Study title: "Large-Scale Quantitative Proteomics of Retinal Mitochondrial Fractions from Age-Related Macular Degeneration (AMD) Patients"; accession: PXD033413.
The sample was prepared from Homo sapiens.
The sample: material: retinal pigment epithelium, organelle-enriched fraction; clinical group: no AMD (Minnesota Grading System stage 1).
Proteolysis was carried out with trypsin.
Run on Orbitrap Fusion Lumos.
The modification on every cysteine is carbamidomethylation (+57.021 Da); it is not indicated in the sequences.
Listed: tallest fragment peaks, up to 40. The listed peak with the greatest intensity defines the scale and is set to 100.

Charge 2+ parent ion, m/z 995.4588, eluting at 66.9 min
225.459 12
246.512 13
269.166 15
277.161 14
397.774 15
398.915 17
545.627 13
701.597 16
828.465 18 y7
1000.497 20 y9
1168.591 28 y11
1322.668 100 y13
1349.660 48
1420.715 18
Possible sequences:
  SYDSNTPGPAGDNPLELSR (low, 60%)
Precursor neutral mass: 1988.903 Da